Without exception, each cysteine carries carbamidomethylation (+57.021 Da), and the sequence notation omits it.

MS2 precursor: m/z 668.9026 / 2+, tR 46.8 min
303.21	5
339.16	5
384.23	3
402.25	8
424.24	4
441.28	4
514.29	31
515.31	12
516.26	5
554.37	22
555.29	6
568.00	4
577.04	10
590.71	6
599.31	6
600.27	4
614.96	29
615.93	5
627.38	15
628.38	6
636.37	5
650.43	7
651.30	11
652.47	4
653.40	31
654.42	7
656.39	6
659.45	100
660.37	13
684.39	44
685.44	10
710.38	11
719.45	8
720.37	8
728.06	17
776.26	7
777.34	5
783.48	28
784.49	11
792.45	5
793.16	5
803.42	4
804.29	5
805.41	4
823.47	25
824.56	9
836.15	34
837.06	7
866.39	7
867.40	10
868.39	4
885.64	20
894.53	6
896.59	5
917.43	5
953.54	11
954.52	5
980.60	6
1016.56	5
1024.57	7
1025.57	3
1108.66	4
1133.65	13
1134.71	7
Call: ALQAGIVGLPNVGK (prob. 0.99)
Mods: none; Molecular formula: C60H105N17O17; Error: +2.4 ppm; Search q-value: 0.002; Source protein: Obg-like ATPase 1 (CHLRE_13g562150v5, A0A2K3CYZ7); Position in protein: 35-48; Precursor neutral mass: 1335.791 Da; Residues whose order the peaks leave open: A1-L2, P10-N11, G13-K14
Peak annotations: y3 303.21 | b4 384.23 | b5-NH3 424.24 | b5 441.28 | y5 514.29 | y5 13C 515.31 | b6 554.37 | b6 13C 555.29 | y12^2 577.04 | y6 627.38 | y6 13C 628.38 | b7-NH3 636.37 | b7 653.40 | b7 13C 654.42 | precursor-H2O^2 659.45 | y7 684.39 | y7 13C 685.44 | b8 710.38 | y8 783.48 | y8 13C 784.49 | b9 823.47 | b9 13C 824.56 | y9 896.59 | y10 953.54 | y10 13C 954.52 | b11-H2O 1016.56 | y11 1024.57 | y11 13C 1025.57 | b12 1133.65 | b12 13C 1134.71

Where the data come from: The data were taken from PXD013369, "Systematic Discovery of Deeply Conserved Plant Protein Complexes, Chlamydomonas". The sample was sourced from Chlamydomonas reinhardtii. Native lysis (liquid N2 grinding, freeze-thaw, NP40 buffer, sonication) or CelLytic PN nuclear extraction; SEC (BioSep-SEC-s4000) or mixed-bed ion exchange (PolyWAX-PolyWAX-PolyCAT); trypsin digestion (SP3 or in solution); C18 desalting; 75 min topspeed CID LC-MS/MS on Orbitrap Fusion or Fusion Lumos. Recorded for this sample: run type: fraction series; material: whole cells; fraction: 50. The protease here was trypsin. Fragmentation was done with CID. The fragment scans are low resolution (about ±0.5 m/z).